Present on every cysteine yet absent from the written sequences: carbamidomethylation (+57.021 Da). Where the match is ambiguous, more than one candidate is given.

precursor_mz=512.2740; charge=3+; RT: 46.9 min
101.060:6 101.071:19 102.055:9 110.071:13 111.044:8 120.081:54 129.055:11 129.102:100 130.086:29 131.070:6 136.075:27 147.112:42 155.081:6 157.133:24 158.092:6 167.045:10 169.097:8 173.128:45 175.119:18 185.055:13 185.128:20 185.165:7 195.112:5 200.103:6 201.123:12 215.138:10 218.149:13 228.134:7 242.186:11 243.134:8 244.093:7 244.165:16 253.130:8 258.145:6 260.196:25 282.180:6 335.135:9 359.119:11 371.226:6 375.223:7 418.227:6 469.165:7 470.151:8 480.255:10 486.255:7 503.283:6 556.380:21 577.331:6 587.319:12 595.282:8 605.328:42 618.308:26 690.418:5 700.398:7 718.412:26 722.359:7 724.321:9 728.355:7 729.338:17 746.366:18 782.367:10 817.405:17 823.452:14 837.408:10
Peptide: KLESFLAQDQDLK
Confidence: 99%
Mods: none; Molecular formula: C68H111N17O23; Calculated monoisotopic mass: 1533.8039 Da; Mass error: -2.4 ppm; Intensity explained: 53%; Backbone bonds with an ion: 10 of 12; From protein: Probable ATP-dependent RNA helicase DDX10 (Ddx10, Q80Y44)
Peak labels: 147.112 [y(1)]; 260.196 [y(2)]; 375.223 [y(3)]; 503.283 [y(4)]; 618.308 [y(5)]; 746.366 [y(6)]; 817.405 [y(7)]; 242.186 [b(2)]; 371.226 [b(3)]; 605.328 [b(5)]; 718.412 [b(6)]; 129.102 [y(1)-H2O]; 130.086 [y(1)-NH3]; 486.255 [y(4)-NH3]; 728.355 [y(6)-H2O]; 729.338 [y(6)-NH3]; 587.319 [b(5)-H2O]; 700.398 [b(6)-H2O]; 577.331 [a(5)]; 690.418 [a(6)]; 359.119 [int(DQD)]; 101.071 [imm Q]; 102.055 [imm E]; 120.081 [imm F]

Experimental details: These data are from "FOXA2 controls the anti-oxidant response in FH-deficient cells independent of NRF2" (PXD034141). Biological source: Mus musculus. Experimental condition: strain: Fh1-/- clone 1 cell line; material: cells; genotype: Fh1 knockout; time: 48 hours culture; extract: RIME immunoprecipitation, on-bead tryptic digest. Digestion was done with trypsin. Setup: Q Exactive HF, HCD.